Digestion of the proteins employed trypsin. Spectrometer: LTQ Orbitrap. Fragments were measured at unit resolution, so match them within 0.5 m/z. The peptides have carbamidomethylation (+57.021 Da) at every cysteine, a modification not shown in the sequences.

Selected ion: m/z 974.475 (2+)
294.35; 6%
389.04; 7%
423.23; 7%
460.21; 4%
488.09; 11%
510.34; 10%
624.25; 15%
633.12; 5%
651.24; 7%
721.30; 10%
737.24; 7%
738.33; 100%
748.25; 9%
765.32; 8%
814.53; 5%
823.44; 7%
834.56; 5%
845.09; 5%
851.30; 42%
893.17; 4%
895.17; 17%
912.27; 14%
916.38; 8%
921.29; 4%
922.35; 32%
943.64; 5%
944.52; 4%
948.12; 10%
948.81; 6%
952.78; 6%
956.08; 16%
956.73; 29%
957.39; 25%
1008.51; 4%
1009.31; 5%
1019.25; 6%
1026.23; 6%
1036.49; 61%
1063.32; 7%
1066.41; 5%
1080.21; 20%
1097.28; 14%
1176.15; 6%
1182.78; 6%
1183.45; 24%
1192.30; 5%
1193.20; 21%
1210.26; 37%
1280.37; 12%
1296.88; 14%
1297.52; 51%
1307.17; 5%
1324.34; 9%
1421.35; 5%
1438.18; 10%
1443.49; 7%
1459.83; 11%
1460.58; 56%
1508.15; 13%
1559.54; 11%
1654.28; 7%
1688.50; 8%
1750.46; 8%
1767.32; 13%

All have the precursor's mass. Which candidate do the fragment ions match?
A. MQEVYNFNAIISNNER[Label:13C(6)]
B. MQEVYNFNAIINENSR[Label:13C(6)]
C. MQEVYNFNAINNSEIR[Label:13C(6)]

C - MQEVYNFNAINNSEIR[Label:13C(6)].

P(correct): 99%
Fragment annotation:
| m/z | ion |
|---|---|
| 389.04 | b3 |
| 423.23 | y3 |
| 460.21 | a4 |
| 488.09 | b4 |
| 624.25 | y5 |
| 633.12 | b5-H2O |
| 651.24 | b5 |
| 721.30 | y6-NH3 |
| 737.24 | a6 |
| 738.33 | y6 |
| 748.25 | b6-NH3 |
| 765.32 | b6 |
| 845.09 | y14^2+ |
| 851.30 | y7 |
| 895.17 | b7-NH3 |
| 912.27 | b7 |
| 922.35 | y8 |
| 1009.31 | b8-NH3 |
| 1026.23 | b8 |
| 1036.49 | y9 |
| 1097.28 | b9 |
| 1183.45 | y10 |
| 1192.30 | b10-H2O |
| 1210.26 | b10 |
| 1297.52 | y11 |
| 1324.34 | b11 |
| 1421.35 | b12-NH3 |
| 1443.49 | y12-NH3 |
| 1460.58 | y12 |
| 1559.54 | y13 |